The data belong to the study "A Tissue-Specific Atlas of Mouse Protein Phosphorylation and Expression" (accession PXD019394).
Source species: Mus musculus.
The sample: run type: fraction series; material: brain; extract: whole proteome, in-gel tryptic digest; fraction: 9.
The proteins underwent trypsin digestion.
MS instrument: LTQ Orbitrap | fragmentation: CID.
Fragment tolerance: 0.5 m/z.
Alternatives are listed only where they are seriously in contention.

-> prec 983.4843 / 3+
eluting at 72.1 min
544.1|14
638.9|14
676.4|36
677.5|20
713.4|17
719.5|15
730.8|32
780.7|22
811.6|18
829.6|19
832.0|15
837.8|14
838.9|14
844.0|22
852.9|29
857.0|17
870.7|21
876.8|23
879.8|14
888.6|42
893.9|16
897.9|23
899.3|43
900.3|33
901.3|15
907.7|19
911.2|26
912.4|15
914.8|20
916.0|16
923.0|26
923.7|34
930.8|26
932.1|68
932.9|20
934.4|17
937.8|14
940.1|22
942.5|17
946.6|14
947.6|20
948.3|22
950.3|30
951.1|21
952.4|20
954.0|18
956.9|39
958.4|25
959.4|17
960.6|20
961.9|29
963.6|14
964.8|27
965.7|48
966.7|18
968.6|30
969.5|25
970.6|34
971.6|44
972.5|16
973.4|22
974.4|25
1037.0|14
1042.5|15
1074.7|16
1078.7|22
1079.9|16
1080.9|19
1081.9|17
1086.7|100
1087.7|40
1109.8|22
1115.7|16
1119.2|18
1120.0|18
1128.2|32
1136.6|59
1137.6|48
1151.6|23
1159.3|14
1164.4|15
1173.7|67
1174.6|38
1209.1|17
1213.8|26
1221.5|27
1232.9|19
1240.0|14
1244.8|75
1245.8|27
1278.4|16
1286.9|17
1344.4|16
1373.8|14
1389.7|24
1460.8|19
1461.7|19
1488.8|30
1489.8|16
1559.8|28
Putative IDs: {"LHLQSTDYGNFLAN(deam)EASPLTVSVIDDK": 0.95}
Bonds covered: 11 of 26
Source protein: V-type proton ATPase subunit d 1 (Atp6v0d1, P51863)
Position in protein: 47-73
Neutral mass: 2947.431 Da
Peak annotations: 638.9 b11²⁺, 676.4 y6, 677.5 y6+i, 730.8 b13²⁺, 852.9 b15²⁺, 888.6 b16²⁺, 932.1 b17²⁺, 971.6 b18-H2O²⁺ or y9-H2O, 1037.0 b19²⁺, 1086.7 y10, 1128.2 b21-H2O²⁺, 1173.7 y11, 1174.6 y11+i, 1244.8 y12, 1245.8 y12+i, 1286.9 b24²⁺, 1344.4 b25²⁺, 1373.8 y13, 1389.7 b12, 1460.8 b13, 1461.7 b13+i, 1488.8 y14, 1489.8 y14+i, 1559.8 y15